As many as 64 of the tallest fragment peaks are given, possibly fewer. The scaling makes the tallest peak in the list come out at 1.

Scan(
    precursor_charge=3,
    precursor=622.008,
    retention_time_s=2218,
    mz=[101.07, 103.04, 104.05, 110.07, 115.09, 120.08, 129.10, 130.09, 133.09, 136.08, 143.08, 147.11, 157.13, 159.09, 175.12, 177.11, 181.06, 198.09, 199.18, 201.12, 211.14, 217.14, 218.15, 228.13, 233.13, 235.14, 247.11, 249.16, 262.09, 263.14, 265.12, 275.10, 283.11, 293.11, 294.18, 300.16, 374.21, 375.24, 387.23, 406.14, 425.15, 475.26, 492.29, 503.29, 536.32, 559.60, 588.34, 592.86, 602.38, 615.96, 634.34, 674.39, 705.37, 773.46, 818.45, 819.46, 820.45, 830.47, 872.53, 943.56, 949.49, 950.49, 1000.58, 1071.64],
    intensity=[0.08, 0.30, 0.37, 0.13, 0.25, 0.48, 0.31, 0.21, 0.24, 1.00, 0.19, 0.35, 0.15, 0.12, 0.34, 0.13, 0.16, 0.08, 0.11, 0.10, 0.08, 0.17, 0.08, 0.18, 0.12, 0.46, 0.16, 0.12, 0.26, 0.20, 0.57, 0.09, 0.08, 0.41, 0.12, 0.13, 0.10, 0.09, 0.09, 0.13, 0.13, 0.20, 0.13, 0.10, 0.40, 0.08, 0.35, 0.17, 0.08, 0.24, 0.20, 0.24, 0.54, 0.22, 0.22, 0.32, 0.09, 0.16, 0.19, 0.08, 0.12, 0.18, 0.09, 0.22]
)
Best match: AALNM[Oxidation]YIAQVK[Carbamidomethyl]LTAQR, probability 90%
Modifications: oxidation on M5 and carbamidomethylation on K11 | Formula: C81H138N24O24S | Matched intensity: 35% | Cleavages seen: 11 of 15 | Measured neutral mass: 1863.002 Da | Stretches of unproven order: L3-M5, A14-Q15
Labelled peaks: imm(Q) = 101.07, imm(M) = 104.05, a2 = 115.09, imm(Y) = 136.08, b2 = 143.08, y1 = 175.12, y3 = 374.21, y6++ = 387.23, internal NM[Oxidation]Y = 425.15, y4 = 475.26, y8-NH3++ = 492.29, y9++ = 536.32, y5 = 588.34, y10++ = 592.86, y11++ = 674.39, y6 = 773.46, y7 = 872.53, y8 = 1000.58, y9 = 1071.64

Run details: The sample originates from Salmo salar. Conditions of this sample: material: blood serum. Proteolysis was carried out with trypsin. Spectra from Q Exactive, fragmentation method HCD.